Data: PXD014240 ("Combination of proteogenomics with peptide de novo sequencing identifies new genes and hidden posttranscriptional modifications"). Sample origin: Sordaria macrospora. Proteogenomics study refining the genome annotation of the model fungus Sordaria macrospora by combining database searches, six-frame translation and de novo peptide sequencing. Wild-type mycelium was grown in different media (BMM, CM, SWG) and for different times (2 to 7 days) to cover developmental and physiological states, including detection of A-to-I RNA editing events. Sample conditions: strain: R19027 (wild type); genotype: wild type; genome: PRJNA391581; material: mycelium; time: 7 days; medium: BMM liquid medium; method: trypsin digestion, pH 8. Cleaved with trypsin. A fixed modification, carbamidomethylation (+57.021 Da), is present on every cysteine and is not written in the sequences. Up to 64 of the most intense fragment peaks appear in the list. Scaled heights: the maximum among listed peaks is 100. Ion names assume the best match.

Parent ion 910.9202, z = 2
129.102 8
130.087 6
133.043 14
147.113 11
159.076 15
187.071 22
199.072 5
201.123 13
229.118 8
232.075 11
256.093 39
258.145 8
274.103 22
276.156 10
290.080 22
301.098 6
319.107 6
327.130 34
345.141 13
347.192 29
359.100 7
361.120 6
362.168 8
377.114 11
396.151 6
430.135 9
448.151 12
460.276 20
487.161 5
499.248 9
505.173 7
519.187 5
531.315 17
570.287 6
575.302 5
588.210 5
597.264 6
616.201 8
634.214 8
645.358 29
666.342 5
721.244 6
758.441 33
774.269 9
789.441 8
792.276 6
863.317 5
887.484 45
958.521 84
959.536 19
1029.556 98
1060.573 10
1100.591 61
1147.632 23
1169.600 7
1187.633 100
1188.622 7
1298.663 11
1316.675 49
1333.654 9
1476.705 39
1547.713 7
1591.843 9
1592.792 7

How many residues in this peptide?
It contains 18 residues.

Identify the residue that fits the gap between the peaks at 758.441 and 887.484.
They sit 129.043 apart, and that matches glutamate (E) (residue mass 129.043).

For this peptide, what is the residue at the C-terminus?
Lysine (K).

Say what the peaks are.
129.102 -> y1-H2O; 130.087 -> y1-NH3; 133.043 -> imm(C(cam)); 147.113 -> y1; 159.076 -> a2; 187.071 -> b2; 232.075 -> internal-AC; 256.093 -> b3-H2O; 258.145 -> y2-H2O; 274.103 -> b3; 276.156 -> y2; 290.080 -> internal-CE; 301.098 -> internal-SAC-H2O; 319.107 -> internal-SAC; 327.130 -> b4-H2O; 345.141 -> b4; 347.192 -> y3; 359.100 -> internal-CES-H2O; 361.120 -> internal-ACE; 377.114 -> internal-CES; 448.151 -> internal-SACE; 460.276 -> y4; 487.161 -> b5-H2O; 505.173 -> b5; 531.315 -> y5; 616.201 -> b6-H2O; 634.214 -> b6; 645.358 -> y6; 721.244 -> b7; 758.441 -> y7; 774.269 -> b8-H2O; 792.276 -> b8; 863.317 -> b9; 887.484 -> y8; 958.521 -> y9; 1029.556 -> y10; 1100.591 -> y11; 1169.600 -> y12-H2O; 1187.633 -> y12; 1298.663 -> y13-H2O; 1316.675 -> y13; 1476.705 -> y14

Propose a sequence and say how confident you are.
DASACESAAAELNALAEK - 0.99

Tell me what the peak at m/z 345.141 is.
m/z 345.141: b4, the first 4 residues (DASA), charge 1+.